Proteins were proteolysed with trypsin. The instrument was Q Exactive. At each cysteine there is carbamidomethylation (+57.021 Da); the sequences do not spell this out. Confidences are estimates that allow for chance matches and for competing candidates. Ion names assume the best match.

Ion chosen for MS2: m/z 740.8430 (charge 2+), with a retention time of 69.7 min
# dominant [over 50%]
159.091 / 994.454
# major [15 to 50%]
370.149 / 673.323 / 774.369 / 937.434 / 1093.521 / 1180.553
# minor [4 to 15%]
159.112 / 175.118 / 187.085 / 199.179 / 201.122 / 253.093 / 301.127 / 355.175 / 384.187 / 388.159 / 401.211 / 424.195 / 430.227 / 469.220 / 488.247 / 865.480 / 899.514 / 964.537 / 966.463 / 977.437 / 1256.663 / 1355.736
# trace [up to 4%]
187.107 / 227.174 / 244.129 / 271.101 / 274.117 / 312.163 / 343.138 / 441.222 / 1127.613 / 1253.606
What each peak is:
immonium W 159.09
internal SV-CO 159.11
y1 175.12
internal SV 187.11
internal SVG 244.13
internal WS 274.12
b3 301.13
b4-H2O 370.15
y3-NH3 384.19
b4 388.16
y3 401.21
y8++ 469.22
y4 488.25
y6 673.32
y7 774.37
y8 937.43
y9 994.45
y10 1093.52
y11 1180.55
Suggested sequence: GGWSVGYTGQSPER 0.99
Theoretical neutral mass: 1479.6743 Da
Matched intensity: 74%
Bond coverage: 9 of 13
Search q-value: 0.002